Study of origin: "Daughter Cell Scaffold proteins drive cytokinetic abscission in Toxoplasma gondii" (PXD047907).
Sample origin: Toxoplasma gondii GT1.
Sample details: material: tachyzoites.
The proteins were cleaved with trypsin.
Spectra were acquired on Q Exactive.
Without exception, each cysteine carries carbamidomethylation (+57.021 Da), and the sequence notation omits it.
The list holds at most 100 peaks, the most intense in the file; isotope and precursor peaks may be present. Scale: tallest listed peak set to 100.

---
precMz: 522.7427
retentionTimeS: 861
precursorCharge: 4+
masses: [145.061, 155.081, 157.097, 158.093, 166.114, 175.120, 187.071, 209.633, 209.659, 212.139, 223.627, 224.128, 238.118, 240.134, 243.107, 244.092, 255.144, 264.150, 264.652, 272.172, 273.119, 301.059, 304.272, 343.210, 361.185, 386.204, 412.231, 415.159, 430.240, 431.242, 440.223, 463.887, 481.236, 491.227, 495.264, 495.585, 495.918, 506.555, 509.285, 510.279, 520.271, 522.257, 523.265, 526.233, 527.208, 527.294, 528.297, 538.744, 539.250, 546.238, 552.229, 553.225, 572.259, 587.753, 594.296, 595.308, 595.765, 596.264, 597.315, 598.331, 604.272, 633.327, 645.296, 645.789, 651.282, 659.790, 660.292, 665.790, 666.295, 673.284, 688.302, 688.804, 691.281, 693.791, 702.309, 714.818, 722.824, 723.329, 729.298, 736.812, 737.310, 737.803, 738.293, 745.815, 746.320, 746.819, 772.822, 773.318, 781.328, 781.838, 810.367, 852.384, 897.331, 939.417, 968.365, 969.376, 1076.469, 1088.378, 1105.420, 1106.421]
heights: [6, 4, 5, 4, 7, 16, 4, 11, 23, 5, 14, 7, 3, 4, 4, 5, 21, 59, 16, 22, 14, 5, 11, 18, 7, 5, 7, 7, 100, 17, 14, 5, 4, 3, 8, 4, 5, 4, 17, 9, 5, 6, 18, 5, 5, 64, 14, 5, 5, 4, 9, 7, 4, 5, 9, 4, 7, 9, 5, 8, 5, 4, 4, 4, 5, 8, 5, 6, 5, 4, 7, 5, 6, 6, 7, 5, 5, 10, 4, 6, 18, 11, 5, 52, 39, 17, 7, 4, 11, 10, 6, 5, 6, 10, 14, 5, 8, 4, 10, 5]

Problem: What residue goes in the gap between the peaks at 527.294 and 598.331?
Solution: The spacing comes out at 71.037. That corresponds to alanine (A), residue mass 71.037.

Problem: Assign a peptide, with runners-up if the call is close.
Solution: SGQLHASEEHNQGDAPSAPR
Certainty: high

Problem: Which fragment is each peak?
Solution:
145.061	b2
158.093	y1-NH3
175.120	y1
187.071	internal-DA
243.107	internal-NQ
244.092	internal-GDA
255.144	y2-NH3
264.150	y5++
264.652	y5++ 13C
272.172	y2
273.119	b3
343.210	y3
386.204	b4
412.231	y4-H2O
415.159	internal-NQGD
430.240	y4
431.242	y4 13C
509.285	y5-H2O
527.294	y5
528.297	y5 13C
538.744	b10++
539.250	b10++ 13C
594.296	b6
595.765	b11++
596.264	b11++ 13C
598.331	y6
651.282	b12-NH3++
659.790	b12++
660.292	b12++ 13C
688.302	b13++
688.804	b13++ 13C
736.812	b14-H2O++
737.310	b14-NH3++
745.815	b14++
746.320	b14++ 13C
746.819	b14++ 13C2
772.822	b15-NH3++
773.318	b15-NH3++ 13C
781.328	b15++
810.367	b8
939.417	b9
1076.469	b10

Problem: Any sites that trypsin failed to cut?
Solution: None present.

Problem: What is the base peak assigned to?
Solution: The peak at m/z 430.240 is the ion y4, which here means the last 4 residues (SAPR), charge 1+.

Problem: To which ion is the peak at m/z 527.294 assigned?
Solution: The signal at m/z 527.294 corresponds to y5, namely the last 5 residues (PSAPR), charge 1+.

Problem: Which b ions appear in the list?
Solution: b2, b3, b4, b6, b8, b9, b10, b11, b12, b13, b14 and b15.